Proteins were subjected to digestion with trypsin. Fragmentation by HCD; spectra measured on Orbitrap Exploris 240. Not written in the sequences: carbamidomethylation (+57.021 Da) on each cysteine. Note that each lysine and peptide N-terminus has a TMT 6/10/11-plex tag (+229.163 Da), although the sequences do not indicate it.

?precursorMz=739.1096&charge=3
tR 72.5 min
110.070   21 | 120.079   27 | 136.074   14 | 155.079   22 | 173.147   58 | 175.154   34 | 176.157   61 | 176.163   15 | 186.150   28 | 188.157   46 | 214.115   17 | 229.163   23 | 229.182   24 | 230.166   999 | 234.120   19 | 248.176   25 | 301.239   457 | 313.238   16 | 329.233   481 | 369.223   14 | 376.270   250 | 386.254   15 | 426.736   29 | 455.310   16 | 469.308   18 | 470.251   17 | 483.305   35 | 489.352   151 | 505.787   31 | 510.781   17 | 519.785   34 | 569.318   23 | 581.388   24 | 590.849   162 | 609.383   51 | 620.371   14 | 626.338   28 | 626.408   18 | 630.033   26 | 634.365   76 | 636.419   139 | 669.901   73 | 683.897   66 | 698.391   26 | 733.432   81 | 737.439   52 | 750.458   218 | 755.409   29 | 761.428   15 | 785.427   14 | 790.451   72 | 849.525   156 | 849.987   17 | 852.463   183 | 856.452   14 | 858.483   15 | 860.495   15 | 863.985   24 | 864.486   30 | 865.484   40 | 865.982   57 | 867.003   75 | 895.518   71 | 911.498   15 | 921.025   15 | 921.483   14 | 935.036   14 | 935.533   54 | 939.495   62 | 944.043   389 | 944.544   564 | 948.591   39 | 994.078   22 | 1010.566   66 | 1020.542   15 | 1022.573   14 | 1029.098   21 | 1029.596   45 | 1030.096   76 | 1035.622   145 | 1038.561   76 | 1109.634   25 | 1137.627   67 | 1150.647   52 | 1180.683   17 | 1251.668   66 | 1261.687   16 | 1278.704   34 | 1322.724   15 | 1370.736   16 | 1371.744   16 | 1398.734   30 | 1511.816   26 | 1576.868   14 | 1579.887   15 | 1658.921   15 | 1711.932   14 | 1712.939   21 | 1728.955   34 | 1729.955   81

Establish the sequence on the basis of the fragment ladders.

The 3+ precursor ion, m/z 739.1096, has neutral mass 2214.307 Da.

y ladder (C-terminus first), start = water + proton (19.018):
y1 376.270: +357.252 = K(+229.16)
y2 489.352: +113.082 = L/I
y3 636.419: +147.067 = F
y4 750.458: +114.039 = N
y5 849.525: +99.067 = V
y6 948.591: +99.066 = V
y7 1035.622: +87.031 = S
y8 1150.647: +115.025 = D
y9 1278.704: +128.057 = Q
Whole peptide (MH+) minus the last y ion: 936.61 = a gap that this step does not resolve

The b series goes from the N-terminus, and its starting value is a proton (1.007):
b1 329.233: +328.226 = V with the terminal +229.16
b3 483.305: +154.072 = a gap that fits G + P (order open)
b 1180.683: +697.378 = a gap that this step does not resolve
b 1579.887: +399.204 = a gap that this step does not resolve
Subtract the last b ion from the whole peptide (MH+, less water): 617.42 = a gap that this step does not resolve

Across the two ladders, b 483.305 to the complement of y 1278.704: 454.31 = a gap that fits K(+229.16) + P (order open)

Putting the steps together: V[gap 154.072][gap 454.31]QDSVVNFLK. This is not a full sequence. Mass does not tell L from I, so L stands for either.

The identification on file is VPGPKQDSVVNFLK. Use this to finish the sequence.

154.072 Da is PG, whose residues add up to 154.074.
454.31 Da is PK[TMT6plex], whose residues add up to 454.311.
Total: 2214.334 Da calculated, 2214.307 Da from the precursor.

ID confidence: 99%
Fragment matches: 230.17 intact tag; 944.54 y(13)^2 iso1; 329.23 b(1); 301.24 a(1); 944.04 y(13)^2; 376.27 y(1); 750.46 y(4); 852.46 int(PGPKQD); 590.85 b(7)^2; 849.53 y(5); 489.35 y(2); 1035.62 y(7); 636.42 y(3); 733.43 b(10)^2; 634.37 b(8)^2; 867.00 y(11)^2; 790.45 b(11)^2; 895.52 y(12)^2; 683.90 b(9)^2; 935.53 y(13)-NH3^2; 1150.65 y(8); 737.44 int(PGPKQ); 609.38 int(PGPK); 948.59 y(6); 483.31 b(3); 1278.70 y(9); 864.49 b(12)^2 iso1; 120.08 imm. F; 698.39 int(PKQD); 863.99 b(12)^2; 155.08 int(PG); 469.31 b(5)^2; 214.12 int(VN); 1180.68 b(7); 455.31 a(3); 1261.69 y(9)-NH3; 1579.89 b(11); 785.43 int(PKQDS); 935.04 y(13)-H2O^2